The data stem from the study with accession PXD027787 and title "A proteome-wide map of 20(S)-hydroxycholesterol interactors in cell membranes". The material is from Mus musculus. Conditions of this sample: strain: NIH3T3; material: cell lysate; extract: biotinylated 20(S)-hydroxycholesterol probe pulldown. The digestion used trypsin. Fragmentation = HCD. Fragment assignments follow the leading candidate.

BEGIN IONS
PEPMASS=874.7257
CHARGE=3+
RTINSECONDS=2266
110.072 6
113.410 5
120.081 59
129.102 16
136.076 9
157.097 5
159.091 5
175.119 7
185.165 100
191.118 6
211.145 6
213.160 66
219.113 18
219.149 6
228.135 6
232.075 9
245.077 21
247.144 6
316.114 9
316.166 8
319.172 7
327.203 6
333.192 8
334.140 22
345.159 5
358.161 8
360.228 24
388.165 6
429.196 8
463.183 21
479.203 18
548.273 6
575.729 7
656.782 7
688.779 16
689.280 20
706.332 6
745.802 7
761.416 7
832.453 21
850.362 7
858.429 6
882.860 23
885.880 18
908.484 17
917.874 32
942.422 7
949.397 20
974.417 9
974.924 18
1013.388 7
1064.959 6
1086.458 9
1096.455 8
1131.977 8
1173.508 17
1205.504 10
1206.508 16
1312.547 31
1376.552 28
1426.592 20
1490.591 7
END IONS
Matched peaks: imm H (110.072); imm F (120.081); y1 (175.119); a2 (185.165); int FA-CO (191.118); b2 (213.160); int FA (219.113); int VF-CO (219.149); int IN (228.135); int AC(cam) (232.075); int DE (245.077); int VF (247.144); int ADE (316.114); y3 (319.172); int FAD (334.140); y6-NH3++ (345.159); int DEI (358.161); b3 (360.228); int C(cam)IN (388.165); int ADEI (429.196); int FADE (463.183); y4 (479.203); y9++ (575.729); y11-CH4SO++ (656.782); y11++ (688.779); y11++ iso1 (689.280); y6 (706.332); y12++ (745.802); y15-CH4SO++ (885.880); y15++ (917.874); y16-CH4SO++ (942.422); y8-CH4SO (949.397); y16++ (974.417); y16++ iso1 (974.924); y8 (1013.388); y9-CH4SO (1086.458); y18++ (1096.455); y19++ (1131.977); y20-CH4SO++ (1173.508); y20++ (1205.504); y11-CH4SO (1312.547); y11 (1376.552); y12-CH4SO (1426.592); y12 (1490.591)
Likeliest peptide: IVFADEIAC(cam)INPEHC(cam)M(ox)QVC(cam)GSR
How sure: confident
PTMs: carbamidomethylation on C9, carbamidomethylation on C15, oxidation on M16 and carbamidomethylation on C19 | Mass error: +2.2 ppm | Explained intensity: 81% | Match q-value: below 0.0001 | Taxon: Mus musculus | Measured neutral mass: 2621.155 Da | Order not shown by the fragments: I1-V2, D5-E6, A8-I10, P12-E13, C15-M16, Q17-V18, G20-S21